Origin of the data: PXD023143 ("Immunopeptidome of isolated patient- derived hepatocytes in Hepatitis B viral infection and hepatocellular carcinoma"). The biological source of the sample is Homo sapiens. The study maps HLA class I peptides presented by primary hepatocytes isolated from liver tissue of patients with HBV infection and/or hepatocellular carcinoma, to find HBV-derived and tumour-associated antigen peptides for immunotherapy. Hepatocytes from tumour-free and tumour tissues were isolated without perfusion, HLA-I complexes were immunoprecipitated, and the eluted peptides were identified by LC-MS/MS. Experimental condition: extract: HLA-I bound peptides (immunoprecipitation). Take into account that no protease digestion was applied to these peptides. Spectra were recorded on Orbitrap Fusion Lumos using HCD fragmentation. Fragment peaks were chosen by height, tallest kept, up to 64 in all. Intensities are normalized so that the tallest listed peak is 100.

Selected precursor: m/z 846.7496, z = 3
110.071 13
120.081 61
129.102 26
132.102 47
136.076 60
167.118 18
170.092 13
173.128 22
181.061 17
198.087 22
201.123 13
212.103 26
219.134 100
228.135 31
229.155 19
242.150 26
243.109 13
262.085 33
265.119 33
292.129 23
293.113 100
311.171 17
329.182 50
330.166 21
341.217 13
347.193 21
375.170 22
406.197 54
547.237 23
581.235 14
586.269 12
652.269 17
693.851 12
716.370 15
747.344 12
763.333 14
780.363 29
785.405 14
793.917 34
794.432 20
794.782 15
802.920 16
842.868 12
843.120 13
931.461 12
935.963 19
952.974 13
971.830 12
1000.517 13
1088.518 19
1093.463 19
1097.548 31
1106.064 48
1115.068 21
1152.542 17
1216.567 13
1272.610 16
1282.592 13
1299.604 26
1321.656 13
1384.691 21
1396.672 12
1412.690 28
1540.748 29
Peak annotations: 132.10 y1 | 219.13 y2 | 347.19 y3 | 293.11 b2 | 406.20 b3 | 780.36 b6 | 201.12 y2-H2O | 329.18 y3-H2O | 330.17 y3-NH3 | 763.33 b6-NH3 | 265.12 a2 | 341.22 internal-ILN | 375.17 internal-LNM(+15.99) | 120.08 Imm-F | 136.08 Imm-Y
Leading candidate: YEILNM(+15.99)PNLNEEQRNGFIQSL
Match confidence: good
Mods: oxidation on M6 | Monoisotopic mass: 2537.2220 Da | Backbone bonds with an ion: 6 of 20 | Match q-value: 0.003 | Measured neutral mass: 2537.227 Da